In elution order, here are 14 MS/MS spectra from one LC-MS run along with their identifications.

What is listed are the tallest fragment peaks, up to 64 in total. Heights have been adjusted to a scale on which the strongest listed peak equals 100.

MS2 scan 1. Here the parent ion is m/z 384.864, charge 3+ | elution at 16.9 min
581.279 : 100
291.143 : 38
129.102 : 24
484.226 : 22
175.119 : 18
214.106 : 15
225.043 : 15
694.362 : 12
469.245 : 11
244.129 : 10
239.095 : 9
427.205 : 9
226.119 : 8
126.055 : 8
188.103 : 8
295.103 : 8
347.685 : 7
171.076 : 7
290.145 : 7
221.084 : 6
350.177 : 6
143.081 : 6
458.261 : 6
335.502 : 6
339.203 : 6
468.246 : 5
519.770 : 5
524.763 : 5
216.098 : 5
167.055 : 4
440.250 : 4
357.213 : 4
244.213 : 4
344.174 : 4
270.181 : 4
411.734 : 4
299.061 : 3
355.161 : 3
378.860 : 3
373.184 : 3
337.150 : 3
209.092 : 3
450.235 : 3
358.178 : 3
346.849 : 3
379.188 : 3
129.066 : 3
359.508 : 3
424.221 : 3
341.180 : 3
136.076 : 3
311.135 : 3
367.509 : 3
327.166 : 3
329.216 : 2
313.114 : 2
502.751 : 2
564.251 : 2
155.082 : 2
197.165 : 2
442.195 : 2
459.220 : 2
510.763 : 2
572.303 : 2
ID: NTDKLPGHDR (99%)
Annotation:
155.082	internal PG
175.119	y1
188.103	a2
214.106	y3++
216.098	b2
244.129	internal DK
290.145	y2
291.143	y5++
313.114	b3-H2O
346.849	y9+++
347.685	y6++
357.213	internal DKL
378.860	prec-H2O+++
379.188	prec-NH3+++
411.734	y7++
427.205	y3
442.195	b4-NH3
458.261	internal TDKL
459.220	b4
469.245	y8++
484.226	y4
510.763	y9-H2O++
519.770	y9++
564.251	y5-NH3
572.303	b5
581.279	y5
694.362	y6

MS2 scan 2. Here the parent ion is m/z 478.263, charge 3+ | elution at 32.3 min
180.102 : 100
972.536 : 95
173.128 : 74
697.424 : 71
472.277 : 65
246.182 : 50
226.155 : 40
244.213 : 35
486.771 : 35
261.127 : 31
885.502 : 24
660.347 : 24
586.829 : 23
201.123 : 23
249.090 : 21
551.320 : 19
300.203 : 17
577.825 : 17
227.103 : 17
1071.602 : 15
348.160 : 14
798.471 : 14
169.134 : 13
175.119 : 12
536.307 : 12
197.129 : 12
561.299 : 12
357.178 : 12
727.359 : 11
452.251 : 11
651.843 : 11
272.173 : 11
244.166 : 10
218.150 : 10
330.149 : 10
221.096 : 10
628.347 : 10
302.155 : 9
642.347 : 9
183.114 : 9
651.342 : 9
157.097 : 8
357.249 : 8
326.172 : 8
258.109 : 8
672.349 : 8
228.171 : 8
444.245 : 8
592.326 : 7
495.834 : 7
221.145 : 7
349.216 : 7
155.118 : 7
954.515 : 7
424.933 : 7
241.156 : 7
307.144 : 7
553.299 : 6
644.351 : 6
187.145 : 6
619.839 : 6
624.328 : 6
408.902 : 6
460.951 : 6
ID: IM(ox)TVSSTPKPEVK (99%)
Annotation:
173.128	internal TV-CO
183.114	internal TV-H2O
197.129	b2-CH4SO
201.123	internal TV
221.096	internal M(ox)T-CO
226.155	internal PK
227.103	internal PE
228.171	y2-H2O
246.182	y2
249.090	internal M(ox)T
261.127	b2
326.172	internal PEV
330.149	internal M(ox)TV-H2O
348.160	internal M(ox)TV
349.216	y6++
452.251	internal PKPE
472.277	y4
486.771	y9++
536.307	y10++
551.320	internal PKPEV
577.825	y11-H2O++
586.829	y11++
628.347	y12-CH4SO++
651.342	y12-H2O++
651.843	y12-H2O++ isotope
660.347	y12++
697.424	y6
798.471	y7
885.502	y8
972.536	y9
1071.602	y10

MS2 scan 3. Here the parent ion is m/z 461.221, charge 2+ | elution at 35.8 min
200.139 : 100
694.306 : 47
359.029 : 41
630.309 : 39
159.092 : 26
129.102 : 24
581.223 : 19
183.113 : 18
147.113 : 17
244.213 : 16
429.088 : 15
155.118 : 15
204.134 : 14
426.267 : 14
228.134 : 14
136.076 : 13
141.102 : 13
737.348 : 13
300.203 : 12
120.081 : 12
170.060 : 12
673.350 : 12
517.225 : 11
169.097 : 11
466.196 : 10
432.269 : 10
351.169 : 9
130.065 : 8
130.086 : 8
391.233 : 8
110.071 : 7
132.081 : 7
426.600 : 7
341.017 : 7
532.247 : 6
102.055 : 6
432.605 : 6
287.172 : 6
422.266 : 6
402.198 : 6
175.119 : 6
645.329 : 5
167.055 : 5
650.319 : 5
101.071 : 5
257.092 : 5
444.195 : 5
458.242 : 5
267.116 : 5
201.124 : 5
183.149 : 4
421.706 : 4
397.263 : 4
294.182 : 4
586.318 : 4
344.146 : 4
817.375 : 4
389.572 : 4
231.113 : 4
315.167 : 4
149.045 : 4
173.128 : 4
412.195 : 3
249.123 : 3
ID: NILDDM(ox)GK (99%)
Annotation:
129.102	y1-H2O
130.086	y1-NH3
147.113	y1
200.139	a2
204.134	y2
228.134	b2
287.172	y3-CH4SO
344.146	internal LDD
351.169	y3
402.198	y4-CH4SO
466.196	y4
517.225	y5-CH4SO
581.223	y5
630.309	y6-CH4SO
694.306	y6

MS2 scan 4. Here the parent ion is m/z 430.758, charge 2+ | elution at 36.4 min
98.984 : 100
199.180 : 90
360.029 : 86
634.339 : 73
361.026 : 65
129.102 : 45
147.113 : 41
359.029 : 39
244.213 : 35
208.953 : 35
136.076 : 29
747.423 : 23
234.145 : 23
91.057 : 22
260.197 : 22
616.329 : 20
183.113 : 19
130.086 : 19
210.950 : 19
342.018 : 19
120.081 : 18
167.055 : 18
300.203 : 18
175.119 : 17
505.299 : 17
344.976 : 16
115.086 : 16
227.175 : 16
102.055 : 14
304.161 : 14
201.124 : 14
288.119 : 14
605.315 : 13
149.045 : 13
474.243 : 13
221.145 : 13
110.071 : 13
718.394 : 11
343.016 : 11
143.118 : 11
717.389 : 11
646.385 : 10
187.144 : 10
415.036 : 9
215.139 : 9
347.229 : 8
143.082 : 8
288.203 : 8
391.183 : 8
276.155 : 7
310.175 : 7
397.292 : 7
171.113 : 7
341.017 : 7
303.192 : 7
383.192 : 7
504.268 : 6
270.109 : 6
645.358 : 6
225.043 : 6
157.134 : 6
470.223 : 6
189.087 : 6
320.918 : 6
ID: LIEGTLSK (99%)
Annotation:
102.055	immonium E
129.102	y1-H2O
130.086	y1-NH3
147.113	y1
199.180	a2
227.175	b2
234.145	y2
270.109	internal EGT-H2O
288.119	internal EGT
347.229	y3
505.299	y5
616.329	y6-H2O
634.339	y6
747.423	y7

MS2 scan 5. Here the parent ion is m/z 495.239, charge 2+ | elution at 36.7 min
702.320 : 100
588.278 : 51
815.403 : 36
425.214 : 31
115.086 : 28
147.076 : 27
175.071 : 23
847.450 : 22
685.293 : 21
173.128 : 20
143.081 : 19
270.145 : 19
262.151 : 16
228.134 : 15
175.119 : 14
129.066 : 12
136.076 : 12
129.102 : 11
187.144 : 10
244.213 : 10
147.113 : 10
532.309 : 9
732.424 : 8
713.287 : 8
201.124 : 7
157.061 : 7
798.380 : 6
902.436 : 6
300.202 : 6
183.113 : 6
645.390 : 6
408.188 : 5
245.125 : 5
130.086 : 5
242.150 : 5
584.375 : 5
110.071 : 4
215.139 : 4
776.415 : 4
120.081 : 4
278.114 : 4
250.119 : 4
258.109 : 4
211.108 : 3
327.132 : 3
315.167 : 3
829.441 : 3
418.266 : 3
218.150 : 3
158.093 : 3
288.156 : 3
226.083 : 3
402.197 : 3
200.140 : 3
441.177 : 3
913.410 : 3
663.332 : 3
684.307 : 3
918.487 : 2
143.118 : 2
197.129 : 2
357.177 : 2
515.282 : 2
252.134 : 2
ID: SSLNYYSR (99%)
Annotation:
136.076	immonium Y
147.076	a2
157.061	b2-H2O
158.093	y1-NH3
173.128	internal SL-CO
175.071	b2
175.119	y1
183.113	internal SL-H2O
200.140	internal LN-CO
201.124	internal SL
228.134	internal LN
245.125	y2-NH3
250.119	internal NY-CO
262.151	y2
270.145	b3-H2O
278.114	internal NY
288.156	b3
315.167	internal SLN
327.132	internal YY
402.197	b4
408.188	y3-NH3
425.214	y3
441.177	internal NYY
588.278	y4
684.307	y5-H2O
685.293	y5-NH3
702.320	y5
798.380	y6-NH3
815.403	y6
902.436	y7

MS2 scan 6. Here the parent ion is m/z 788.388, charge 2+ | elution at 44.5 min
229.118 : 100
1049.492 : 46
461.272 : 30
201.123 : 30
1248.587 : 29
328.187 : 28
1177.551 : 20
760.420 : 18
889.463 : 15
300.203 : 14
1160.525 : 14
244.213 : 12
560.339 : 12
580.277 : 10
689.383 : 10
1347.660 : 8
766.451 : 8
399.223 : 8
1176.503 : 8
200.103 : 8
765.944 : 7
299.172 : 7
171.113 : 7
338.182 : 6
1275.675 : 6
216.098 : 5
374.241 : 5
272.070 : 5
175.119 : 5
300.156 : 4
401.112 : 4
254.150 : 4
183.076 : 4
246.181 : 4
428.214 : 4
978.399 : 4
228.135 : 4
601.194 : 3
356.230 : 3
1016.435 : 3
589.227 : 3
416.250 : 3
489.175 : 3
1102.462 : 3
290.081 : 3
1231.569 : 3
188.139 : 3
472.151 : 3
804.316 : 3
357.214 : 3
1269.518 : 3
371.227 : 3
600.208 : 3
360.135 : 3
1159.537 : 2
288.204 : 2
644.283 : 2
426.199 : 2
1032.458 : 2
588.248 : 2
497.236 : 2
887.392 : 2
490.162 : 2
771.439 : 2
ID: VEVAQC(cam)EAEVSQVK (99%)
Annotation:
171.113	internal VA
200.103	internal AQ
201.123	a2
216.098	internal SQ
228.135	internal QV
229.118	b2
246.181	y2
272.070	internal C(cam)E-H2O
290.081	internal C(cam)E
299.172	internal VAQ
300.156	internal EVA
328.187	b3
356.230	y3-H2O
357.214	y3-NH3
360.135	internal AQC(cam)
371.227	a4
374.241	y3
399.223	b4
428.214	internal EVAQ
461.272	y4
489.175	internal AQC(cam)E
490.162	internal C(cam)EAE
560.339	y5
580.277	y10-H2O++
689.383	y6
760.420	y7
887.392	b8
889.463	y8
1016.435	b9
1032.458	y9-NH3
1049.492	y9
1159.537	y10-H2O
1160.525	y10-NH3
1177.551	y10
1231.569	y11-NH3
1248.587	y11
1347.660	y12

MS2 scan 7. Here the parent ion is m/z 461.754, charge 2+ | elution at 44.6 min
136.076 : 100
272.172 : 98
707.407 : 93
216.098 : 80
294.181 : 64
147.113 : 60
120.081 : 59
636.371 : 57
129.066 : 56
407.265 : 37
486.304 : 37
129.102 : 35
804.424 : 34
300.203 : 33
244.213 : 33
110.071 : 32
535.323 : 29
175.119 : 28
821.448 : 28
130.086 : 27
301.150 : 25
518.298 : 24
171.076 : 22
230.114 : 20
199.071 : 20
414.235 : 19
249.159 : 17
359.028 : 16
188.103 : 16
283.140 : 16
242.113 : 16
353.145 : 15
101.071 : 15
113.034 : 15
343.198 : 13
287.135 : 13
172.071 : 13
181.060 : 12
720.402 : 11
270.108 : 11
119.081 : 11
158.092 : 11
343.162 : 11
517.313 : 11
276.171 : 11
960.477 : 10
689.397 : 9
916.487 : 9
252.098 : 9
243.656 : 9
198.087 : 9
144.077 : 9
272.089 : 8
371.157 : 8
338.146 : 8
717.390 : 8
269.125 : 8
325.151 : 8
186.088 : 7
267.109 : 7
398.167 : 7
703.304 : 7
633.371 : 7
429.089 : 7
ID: TNATQLFK (99%)
Annotation:
101.071	immonium Q
120.081	immonium F
129.102	y1-H2O
130.086	y1-NH3
147.113	y1
158.092	internal NA-CO
186.088	internal NA
188.103	a2
198.087	b2-H2O
199.071	b2-NH3
216.098	b2
230.114	internal TQ
269.125	b3-H2O
270.108	b3-NH3
276.171	y2-H2O
283.140	internal ATQ-H2O
287.135	b3
294.181	y2
301.150	internal ATQ
343.198	internal TQL
371.157	b4-NH3
407.265	y3
414.235	internal ATQL
517.313	y4-H2O
518.298	y4-NH3
535.323	y4
636.371	y5
689.397	y6-H2O
707.407	y6
804.424	y7-NH3
821.448	y7

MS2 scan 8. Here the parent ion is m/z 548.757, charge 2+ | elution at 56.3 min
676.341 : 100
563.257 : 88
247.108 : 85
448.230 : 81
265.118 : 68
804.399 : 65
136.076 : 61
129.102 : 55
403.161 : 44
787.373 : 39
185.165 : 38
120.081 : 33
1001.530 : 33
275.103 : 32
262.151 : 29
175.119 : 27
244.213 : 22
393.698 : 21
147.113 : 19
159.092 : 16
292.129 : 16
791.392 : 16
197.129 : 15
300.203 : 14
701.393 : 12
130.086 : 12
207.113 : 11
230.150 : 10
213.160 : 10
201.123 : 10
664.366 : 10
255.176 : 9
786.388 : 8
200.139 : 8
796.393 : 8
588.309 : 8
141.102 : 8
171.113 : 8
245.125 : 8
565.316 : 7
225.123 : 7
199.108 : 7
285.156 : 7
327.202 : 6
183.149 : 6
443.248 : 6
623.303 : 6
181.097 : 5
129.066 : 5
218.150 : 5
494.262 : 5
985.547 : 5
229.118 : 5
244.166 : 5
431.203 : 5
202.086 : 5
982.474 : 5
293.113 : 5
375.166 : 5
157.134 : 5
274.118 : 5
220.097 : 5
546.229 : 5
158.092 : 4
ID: EYQLDWSR (99%)
Annotation:
136.076	immonium Y
158.092	y1-NH3
159.092	immonium W
175.119	y1
201.123	internal LD-CO
229.118	internal LD
245.125	y2-NH3
262.151	y2
265.118	a2
274.118	internal WS
275.103	b2-H2O
292.129	internal YQ
293.113	b2
393.698	y6-H2O++
403.161	b3-H2O
431.203	y3-NH3
448.230	y3
546.229	y4-NH3
563.257	y4
676.341	y5
786.388	y6-H2O
787.373	y6-NH3
804.399	y6

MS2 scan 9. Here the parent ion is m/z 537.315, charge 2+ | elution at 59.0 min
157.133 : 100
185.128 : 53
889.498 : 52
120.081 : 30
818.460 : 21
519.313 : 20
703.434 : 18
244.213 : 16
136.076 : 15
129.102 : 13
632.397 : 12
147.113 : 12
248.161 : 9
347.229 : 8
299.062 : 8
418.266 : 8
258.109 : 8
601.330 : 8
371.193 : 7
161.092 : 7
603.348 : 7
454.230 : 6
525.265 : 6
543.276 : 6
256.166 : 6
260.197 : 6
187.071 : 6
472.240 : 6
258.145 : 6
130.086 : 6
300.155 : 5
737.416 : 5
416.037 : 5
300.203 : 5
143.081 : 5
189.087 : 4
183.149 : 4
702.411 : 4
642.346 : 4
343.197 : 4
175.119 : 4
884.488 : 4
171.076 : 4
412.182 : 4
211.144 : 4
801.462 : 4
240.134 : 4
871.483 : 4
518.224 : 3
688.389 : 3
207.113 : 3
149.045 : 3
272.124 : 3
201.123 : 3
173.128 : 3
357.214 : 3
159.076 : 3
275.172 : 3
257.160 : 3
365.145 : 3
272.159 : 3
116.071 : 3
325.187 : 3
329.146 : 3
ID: ALADAITAVTK (99%)
Annotation:
129.102	y1-H2O
130.086	y1-NH3
147.113	y1
157.133	a2
159.076	internal AD-CO
173.128	internal VT-CO
185.128	b2
187.071	internal AD
201.123	internal VT
248.161	y2
256.166	b3
258.109	internal ADA
272.159	internal TAV
300.155	internal LAD
343.197	a4
347.229	y3
357.214	internal AITA
371.193	b4
418.266	y4
519.313	y5
632.397	y6
703.434	y7
818.460	y8
871.483	y9-H2O
889.498	y9

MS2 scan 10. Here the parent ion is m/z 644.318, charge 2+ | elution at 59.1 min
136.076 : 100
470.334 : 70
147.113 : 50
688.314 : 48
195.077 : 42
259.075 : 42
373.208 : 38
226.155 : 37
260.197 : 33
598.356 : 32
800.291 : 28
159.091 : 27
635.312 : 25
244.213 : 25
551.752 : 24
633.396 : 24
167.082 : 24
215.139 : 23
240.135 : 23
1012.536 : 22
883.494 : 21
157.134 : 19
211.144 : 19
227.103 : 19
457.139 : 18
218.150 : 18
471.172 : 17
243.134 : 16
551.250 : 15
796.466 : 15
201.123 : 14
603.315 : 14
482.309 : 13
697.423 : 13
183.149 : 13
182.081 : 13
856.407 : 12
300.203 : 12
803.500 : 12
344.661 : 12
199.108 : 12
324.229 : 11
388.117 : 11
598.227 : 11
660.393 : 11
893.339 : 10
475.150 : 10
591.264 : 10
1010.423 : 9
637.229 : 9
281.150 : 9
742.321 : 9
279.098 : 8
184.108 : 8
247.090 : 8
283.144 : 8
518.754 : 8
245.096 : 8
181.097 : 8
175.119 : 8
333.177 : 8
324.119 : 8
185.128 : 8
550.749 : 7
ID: QM(ox)ESYYPLLK (99%)
Annotation:
136.076	immonium Y
147.113	y1
259.075	b2-NH3
260.197	y2
324.229	internal PLL
388.117	b3-NH3
470.334	y4
475.150	b4-NH3
633.396	y5
635.312	prec-H2O++
637.229	b5-H2O
796.466	y6
800.291	b6-H2O
883.494	y7
1010.423	b8-H2O
1012.536	y8
Likely co-fragmented peptide: WGGENAYDLQVVPKPKE, charge 3, m/z 643.99; its peaks: y3 373.208, y5 598.356, y6 697.423, b8 893.339

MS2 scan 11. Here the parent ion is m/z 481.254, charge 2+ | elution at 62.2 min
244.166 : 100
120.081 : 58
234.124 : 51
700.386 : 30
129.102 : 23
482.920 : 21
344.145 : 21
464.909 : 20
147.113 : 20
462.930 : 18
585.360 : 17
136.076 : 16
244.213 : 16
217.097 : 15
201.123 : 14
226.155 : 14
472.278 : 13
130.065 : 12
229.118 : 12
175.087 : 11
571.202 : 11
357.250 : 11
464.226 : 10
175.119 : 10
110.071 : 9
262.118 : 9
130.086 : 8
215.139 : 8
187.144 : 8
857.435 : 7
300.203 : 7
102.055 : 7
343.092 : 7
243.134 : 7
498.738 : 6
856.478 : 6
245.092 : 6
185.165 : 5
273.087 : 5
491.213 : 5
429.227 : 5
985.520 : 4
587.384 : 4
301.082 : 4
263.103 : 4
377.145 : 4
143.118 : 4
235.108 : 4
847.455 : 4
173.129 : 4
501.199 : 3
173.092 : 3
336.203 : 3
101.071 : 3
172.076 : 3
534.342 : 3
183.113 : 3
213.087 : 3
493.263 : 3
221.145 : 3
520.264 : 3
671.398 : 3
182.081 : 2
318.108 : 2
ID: NFDIDIPK (99%)
Annotation:
120.081	immonium F
129.102	y1-H2O
130.086	y1-NH3
147.113	y1
201.123	internal DI-CO
226.155	y2-H2O
229.118	internal DI
234.124	a2
235.108	internal FD-CO
244.166	y2
245.092	b2-NH3
262.118	b2
263.103	internal FD
344.145	internal DID
357.250	y3
377.145	b3
472.278	y4
491.213	internal FDID
585.360	y5
700.386	y6
847.455	y7

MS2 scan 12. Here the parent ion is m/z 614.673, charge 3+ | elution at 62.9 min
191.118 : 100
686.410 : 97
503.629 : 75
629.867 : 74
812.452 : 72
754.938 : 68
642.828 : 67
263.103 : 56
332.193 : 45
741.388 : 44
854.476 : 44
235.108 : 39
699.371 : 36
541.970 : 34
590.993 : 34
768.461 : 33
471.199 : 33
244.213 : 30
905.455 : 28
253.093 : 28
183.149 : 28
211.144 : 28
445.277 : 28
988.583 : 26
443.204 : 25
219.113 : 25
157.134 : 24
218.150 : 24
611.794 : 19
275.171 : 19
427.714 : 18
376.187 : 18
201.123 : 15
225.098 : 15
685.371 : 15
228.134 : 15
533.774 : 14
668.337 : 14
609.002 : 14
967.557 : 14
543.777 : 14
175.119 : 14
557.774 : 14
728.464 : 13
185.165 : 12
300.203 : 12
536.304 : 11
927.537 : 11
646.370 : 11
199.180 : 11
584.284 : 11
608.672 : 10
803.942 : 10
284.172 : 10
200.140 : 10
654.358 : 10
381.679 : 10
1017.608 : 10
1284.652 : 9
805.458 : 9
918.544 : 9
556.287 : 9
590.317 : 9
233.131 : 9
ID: AFDHINRPYLGILGGAK (99%)
Annotation:
191.118	a2
200.140	y2-H2O
201.123	y2-NH3
218.150	y2
219.113	b2
225.098	internal DH-CO
228.134	internal IN
235.108	internal FD-CO
253.093	internal DH
263.103	internal FD
275.171	y3
332.193	y4
427.714	b7++
443.204	a4
445.277	y5
471.199	b4
503.629	y14+++
541.970	y15+++
556.287	a5
557.774	b9++
584.284	b5
590.993	y16+++
608.672	prec-H2O+++
609.002	prec-NH3+++
629.867	y12++
642.828	b11++
686.410	y13++
699.371	b12++
728.464	y8
754.938	y14++
812.452	y15++
988.583	y10
1284.652	b11

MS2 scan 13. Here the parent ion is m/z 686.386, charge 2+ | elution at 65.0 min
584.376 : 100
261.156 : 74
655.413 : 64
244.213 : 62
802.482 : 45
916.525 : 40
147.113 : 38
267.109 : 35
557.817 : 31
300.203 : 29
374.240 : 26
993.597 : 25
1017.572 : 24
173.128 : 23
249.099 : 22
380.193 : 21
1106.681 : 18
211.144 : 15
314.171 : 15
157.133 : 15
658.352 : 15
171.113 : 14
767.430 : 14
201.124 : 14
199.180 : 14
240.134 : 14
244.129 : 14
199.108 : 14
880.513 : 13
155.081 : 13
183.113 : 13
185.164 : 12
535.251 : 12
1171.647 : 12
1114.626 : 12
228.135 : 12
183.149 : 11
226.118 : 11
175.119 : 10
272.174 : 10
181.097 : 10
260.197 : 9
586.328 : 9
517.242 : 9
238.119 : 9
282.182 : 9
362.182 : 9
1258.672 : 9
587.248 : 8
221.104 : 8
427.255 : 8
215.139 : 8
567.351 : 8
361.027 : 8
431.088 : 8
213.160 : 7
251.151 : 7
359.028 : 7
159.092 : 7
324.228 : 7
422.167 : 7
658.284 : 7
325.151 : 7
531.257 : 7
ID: LSGPTNFAPLINK (99%)
Annotation:
147.113	y1
155.081	internal GP
171.113	internal PT-CO
173.128	a2
181.097	internal PT-H2O
183.113	b2-H2O
183.149	internal PL-CO
199.108	internal PT
201.124	b2
211.144	internal PL
228.135	internal IN
240.134	b3-H2O
244.129	y2-NH3
261.156	y2
282.182	internal APL
324.228	internal PLI
374.240	y3
531.257	internal PTNFA
557.817	y10++
567.351	y5-NH3
584.376	y5
586.328	y11++
655.413	y6
802.482	y7
916.525	y8
1017.572	y9
1114.626	y10
1171.647	y11
1258.672	y12

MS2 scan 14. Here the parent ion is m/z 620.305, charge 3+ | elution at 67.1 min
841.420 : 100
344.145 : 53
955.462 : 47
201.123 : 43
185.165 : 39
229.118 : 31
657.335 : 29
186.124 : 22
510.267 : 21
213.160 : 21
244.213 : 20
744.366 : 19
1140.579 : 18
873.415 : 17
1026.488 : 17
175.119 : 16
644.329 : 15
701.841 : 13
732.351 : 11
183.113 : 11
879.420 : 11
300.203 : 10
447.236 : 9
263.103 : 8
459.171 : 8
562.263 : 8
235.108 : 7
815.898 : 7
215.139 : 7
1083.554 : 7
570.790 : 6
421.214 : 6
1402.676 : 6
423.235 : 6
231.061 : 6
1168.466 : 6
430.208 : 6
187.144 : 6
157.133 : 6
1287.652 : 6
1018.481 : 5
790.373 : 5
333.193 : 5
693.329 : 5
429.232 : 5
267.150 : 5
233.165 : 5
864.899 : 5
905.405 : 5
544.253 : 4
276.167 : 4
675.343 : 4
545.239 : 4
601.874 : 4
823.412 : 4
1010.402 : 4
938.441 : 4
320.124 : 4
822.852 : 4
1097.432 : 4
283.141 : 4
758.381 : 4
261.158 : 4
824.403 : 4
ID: IDDIDFGKNPSFSFTR (99%)
Annotation:
175.119	y1
186.124	internal GK
201.123	a2
229.118	b2
231.061	internal DD
235.108	internal SF
263.103	internal DF
276.167	y2
320.124	internal DFG
333.193	internal FGK
344.145	b3
421.214	y7++
423.235	y3
447.236	internal FGKN
459.171	internal DDID
510.267	y4
570.790	y10++
644.329	y11++
657.335	y5
693.329	y12-NH3++
701.841	y12++
744.366	y6
758.381	y13++
815.898	y14++
823.412	y7-H2O
841.420	y7
864.899	y15-NH3++
873.415	y15++
938.441	y8-NH3
955.462	y8
1018.481	b9
1083.554	y9
1140.579	y10
1287.652	y11
1402.676	y12

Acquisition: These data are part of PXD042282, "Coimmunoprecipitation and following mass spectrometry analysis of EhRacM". The sample was taken from Entamoeba histolytica HM-1:IMSS. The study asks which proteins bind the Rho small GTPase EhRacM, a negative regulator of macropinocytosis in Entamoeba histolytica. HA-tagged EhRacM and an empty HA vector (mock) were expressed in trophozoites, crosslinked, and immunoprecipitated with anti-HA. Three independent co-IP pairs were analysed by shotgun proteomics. Conditions of this sample: strain: HM-1:IMSS; material: trophozoites; genotype: HA-EhRacM overexpression; treatment: DSP crosslinking; medium: BIS medium; extract: anti-HA co-immunoprecipitation eluate. The enzyme used for digestion was trypsin. Acquisition was done on Orbitrap Fusion Lumos.